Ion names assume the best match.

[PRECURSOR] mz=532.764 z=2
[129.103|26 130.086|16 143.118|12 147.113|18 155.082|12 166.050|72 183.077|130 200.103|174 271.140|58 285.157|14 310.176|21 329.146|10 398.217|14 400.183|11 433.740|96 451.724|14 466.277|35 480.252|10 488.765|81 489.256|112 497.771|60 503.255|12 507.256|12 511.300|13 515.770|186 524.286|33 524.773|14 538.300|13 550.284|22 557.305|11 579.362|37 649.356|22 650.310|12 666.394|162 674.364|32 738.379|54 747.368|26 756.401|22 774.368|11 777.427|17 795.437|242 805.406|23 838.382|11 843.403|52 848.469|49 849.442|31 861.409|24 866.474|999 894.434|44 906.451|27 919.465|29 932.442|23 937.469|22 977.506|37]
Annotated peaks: {"129.103": "y1-H2O+", "130.086": "y1-NH3+", "147.113": "y1+", "398.217": "y3+", "511.300": "y4+", "674.364": "y5+", "805.406": "y6+", "906.451": "y7+"}
Candidates, best first:
1) GTTMYIHNK | 90%
Molecular formula: C46H73N13O14S
Theoretical neutral mass: 1063.5121 Da
Explained intensity: 5%
Backbone bonds with an ion: 6 of 8
Neutral mass: 1063.513 Da
Likely also present: AQAESLRYK [z=2] - b2+ 200.103, b3+ 271.140, y2+ 310.176, b4+ 400.183, y3+ 466.277, y4+ 579.362, y5+ 666.394, b7+ 756.401, y6+ 795.437, y7+ 866.474, b8+ 919.465

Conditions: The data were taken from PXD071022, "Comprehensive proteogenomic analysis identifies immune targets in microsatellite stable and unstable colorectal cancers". organism=Homo sapiens. Recorded for this sample: material: primary tumor tissue (colon); clinical group: colorectal adenocarcinoma; extract: HLA class I peptides (W6/32 immunoprecipitation). The peptides were measured without protease digestion. Spectrometer: Orbitrap Ascend.